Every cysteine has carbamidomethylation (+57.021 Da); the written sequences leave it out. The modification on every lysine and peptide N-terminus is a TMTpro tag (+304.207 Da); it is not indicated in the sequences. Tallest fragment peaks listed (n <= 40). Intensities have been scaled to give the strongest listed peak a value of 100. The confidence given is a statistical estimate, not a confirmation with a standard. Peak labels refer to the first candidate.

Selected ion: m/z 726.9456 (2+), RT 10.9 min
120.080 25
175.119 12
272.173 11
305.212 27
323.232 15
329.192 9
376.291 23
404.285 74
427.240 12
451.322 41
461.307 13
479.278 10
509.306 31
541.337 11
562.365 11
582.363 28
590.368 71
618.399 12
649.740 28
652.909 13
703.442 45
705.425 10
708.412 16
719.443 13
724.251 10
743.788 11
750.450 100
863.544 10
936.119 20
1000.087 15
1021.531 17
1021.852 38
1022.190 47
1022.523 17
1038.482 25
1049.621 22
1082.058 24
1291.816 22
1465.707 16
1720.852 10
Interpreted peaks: 750.450: y4, 404.285: b1, 590.368: b2, 703.442: b3, 451.322: y1, 582.363: y2, 376.291: a1, 1049.621: y6, 562.365: a2, 863.544: y5
Best candidate: VWLPAMK (98%)
Modifications: only the fixed ones; Chemical formula: C57[13C]14H115N11[15N]4O14S; Calculated monoisotopic mass: 1451.8820 Da; Error: -3.7 ppm; Backbone bonds with an ion: 5 of 6; Species: Homo sapiens; Neutral mass: 1451.877 Da; Cleavage: one end was not made by the enzyme

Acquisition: The material is from Homo sapiens. Conditions of this sample: run type: fraction series; material: spinal cord tissue; extract: high-pH reversed-phase peptide fraction; fraction: 49. Protease used: trypsin. Mass spectrometer Orbitrap Astral, fragmentation HCD.